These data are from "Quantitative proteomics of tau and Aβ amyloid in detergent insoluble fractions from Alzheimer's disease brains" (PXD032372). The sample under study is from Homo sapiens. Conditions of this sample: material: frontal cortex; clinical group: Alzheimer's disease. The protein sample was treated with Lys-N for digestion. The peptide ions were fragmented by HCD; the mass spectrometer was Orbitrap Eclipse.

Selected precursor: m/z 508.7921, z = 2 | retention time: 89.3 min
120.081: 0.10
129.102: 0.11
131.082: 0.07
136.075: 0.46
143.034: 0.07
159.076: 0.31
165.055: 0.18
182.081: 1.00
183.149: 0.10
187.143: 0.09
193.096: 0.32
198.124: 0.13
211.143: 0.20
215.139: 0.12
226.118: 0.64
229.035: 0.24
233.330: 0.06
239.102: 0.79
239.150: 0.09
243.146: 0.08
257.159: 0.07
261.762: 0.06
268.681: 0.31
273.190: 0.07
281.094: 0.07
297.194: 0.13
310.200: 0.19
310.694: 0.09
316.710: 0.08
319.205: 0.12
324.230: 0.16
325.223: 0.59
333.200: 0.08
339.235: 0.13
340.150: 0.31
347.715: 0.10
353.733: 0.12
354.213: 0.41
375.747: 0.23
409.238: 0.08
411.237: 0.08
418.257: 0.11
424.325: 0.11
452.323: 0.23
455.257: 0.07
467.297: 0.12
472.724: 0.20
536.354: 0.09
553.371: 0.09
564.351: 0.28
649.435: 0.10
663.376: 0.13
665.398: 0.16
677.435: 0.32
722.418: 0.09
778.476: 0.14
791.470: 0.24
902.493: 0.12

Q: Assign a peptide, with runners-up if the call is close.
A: PQKPIITGY
Conf.: 0.99

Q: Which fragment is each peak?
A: 182.08 is y1+, 239.10 is y2+, 340.15 is y3+, 663.38 is y6+, 791.47 is y7+, 226.12 is b2+, 354.21 is b3+, 564.35 is b5+, 677.44 is b6+, 778.48 is b7+, 418.26 is b8++, 902.49 is y8-NH3+, 198.12 is a2+, 536.35 is a5+, 649.44 is a6+, 131.08 is int(TG-CO), 159.08 is int(TG), 183.15 is int(PI-CO), 187.14 is int(IT-CO), 211.14 is int(PI), 215.14 is int(IT), 257.16 is int(QK), 324.23 is int(PII), 452.32 is int(KPII), 467.30 is int(QKPI), 136.08 is Y immonium

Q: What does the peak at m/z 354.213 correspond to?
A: m/z 354.213 is identified as b3+, representing the first 3 residues (PQK), charge 1+.

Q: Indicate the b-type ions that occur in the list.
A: b2, b3, b5, b6, b7 and b8.

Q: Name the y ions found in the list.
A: y1, y2, y3, y6 and y7.